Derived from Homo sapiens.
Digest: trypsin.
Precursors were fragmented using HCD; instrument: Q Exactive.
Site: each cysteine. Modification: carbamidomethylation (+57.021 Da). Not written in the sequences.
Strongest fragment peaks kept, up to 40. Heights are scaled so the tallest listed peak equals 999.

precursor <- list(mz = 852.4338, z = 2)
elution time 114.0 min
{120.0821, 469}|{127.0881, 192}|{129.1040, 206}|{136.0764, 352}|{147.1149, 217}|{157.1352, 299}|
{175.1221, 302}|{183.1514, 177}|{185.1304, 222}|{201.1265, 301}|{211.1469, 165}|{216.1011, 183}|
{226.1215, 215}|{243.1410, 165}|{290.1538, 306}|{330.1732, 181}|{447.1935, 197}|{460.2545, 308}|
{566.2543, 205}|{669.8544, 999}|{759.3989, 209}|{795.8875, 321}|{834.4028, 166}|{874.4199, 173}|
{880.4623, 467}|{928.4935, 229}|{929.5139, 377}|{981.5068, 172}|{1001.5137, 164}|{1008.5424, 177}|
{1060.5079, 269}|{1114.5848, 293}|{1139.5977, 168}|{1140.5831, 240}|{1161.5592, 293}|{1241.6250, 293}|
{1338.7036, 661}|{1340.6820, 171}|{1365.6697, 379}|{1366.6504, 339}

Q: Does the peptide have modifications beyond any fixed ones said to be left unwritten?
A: No reportable modification.

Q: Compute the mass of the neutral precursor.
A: Computed: 1702.853 Da. Method: (m/z − 1.00728) × 2.

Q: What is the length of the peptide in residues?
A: The peptide is 15 residues long.

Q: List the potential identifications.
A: LPQGFTWDALDLGDR 99%

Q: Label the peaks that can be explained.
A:
| m/z | ion |
|---|---|
| 175.1221 | y(1) +R |
| 460.2545 | y(4) +LGD |
| 759.3989 | y(7) +ALD |
| 874.4199 | y(8) +D |
| 1060.5079 | y(9) +W |
| 1161.5592 | y(10) +T |
| 1365.6697 | y(12) +GF |
| 795.8875 | y(14)^2 +PQ |
| 211.1469 | b(2) +LP |
| 1340.6820 | b(12)-17 |
| 183.1514 | a(2) |
| 120.0821 | immonium F |

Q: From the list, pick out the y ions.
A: y1, y4, y7, y8, y9, y10, y12 and y14.

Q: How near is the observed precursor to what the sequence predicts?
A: The m/z calculates to 852.4230, so the error is +12.6 ppm.